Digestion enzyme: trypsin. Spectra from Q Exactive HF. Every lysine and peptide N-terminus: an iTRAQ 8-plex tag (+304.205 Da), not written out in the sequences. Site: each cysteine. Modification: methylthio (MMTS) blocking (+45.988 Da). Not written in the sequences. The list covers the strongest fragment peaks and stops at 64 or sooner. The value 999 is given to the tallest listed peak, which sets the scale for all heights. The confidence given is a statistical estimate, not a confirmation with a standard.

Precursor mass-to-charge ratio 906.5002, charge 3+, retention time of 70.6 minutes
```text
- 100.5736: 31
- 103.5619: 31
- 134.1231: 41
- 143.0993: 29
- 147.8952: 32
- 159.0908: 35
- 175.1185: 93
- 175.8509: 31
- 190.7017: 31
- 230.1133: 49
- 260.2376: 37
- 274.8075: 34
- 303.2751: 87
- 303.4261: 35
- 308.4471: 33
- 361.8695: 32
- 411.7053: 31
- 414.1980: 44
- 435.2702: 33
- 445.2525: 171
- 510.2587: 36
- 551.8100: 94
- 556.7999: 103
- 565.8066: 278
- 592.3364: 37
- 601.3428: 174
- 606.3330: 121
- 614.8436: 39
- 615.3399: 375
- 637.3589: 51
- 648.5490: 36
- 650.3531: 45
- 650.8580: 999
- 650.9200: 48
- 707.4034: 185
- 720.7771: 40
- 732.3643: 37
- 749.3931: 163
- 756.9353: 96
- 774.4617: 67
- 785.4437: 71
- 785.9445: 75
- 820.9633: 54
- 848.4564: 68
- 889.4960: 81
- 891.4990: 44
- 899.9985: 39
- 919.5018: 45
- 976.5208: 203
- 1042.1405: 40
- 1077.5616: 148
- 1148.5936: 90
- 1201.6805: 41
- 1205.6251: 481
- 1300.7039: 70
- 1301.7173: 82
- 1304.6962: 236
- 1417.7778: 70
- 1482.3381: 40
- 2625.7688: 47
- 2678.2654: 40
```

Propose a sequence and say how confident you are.
ALREDGPSVAIVGATGAVGQEFLR (prob. 0.99)

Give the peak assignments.
y1	175.1185
int. GAT	230.1133
int. VGQE	414.1980
y3	435.2702
b5²⁺	445.2525
b8-H2O²⁺	556.7999
b8²⁺	565.8066
b9-H2O²⁺	606.3330
b9²⁺	615.3399
b10²⁺	650.8580
b11²⁺	707.4034
y6-NH3	732.3643
y6	749.3931
b12²⁺	756.9353
b13²⁺	785.4437
b13²⁺ iso1	785.9445
b14²⁺	820.9633
y7	848.4564
b5	889.4960
b16-NH3²⁺	891.4990
b16²⁺	899.9985
y8	919.5018
y9	976.5208
y10	1077.5616
y11	1148.5936
y12	1205.6251
b10	1300.7039
b10 iso1	1301.7173
y13	1304.6962
y14	1417.7778